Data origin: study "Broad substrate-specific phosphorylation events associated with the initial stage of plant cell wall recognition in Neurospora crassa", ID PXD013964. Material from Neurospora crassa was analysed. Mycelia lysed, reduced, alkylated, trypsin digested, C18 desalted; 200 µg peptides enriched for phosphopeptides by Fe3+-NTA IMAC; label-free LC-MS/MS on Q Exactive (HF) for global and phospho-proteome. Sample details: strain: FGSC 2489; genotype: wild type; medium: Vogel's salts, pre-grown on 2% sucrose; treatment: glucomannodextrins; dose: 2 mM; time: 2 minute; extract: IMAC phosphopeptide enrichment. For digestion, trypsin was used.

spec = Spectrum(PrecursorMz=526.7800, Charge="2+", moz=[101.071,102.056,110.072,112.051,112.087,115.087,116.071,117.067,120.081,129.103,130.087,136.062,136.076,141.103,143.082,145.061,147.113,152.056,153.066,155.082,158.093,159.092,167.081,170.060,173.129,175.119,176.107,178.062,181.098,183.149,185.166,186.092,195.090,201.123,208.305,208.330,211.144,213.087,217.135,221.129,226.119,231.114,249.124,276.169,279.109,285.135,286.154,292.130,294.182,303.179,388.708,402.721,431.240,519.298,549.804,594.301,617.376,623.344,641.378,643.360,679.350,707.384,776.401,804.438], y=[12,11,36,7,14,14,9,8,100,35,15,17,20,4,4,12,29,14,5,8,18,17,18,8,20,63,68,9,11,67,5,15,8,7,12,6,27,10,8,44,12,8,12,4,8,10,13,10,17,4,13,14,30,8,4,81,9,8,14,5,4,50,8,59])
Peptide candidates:
1. FTPLYQQR | 0.99
Mods: none; Calculated monoisotopic mass: 1051.5451 Da; Intensity explained: 53%; Bonds covered: 6 of 7; Source protein: Nucleosome assembly protein (naf-1, F5HGC3); Protein's organism: Neurospora crassa; Precursor neutral mass: 1051.545 Da; Residues the ladder does not order: F1-T2
Peaks accounted for: 101.071 imm Q, 112.087 imm R-NH3, 120.081 imm F, 136.076 imm Y, 158.093 y1-NH3, 175.119 y1, 183.149 internal PL-CO, 211.144 internal PL, 221.129 a2, 231.114 b2-H2O, 249.124 b2, 286.154 y2-NH3, 292.130 internal YQ, 303.179 y2, 402.721 y6²⁺, 431.240 y3, 594.301 y4, 707.384 y5, 804.438 y6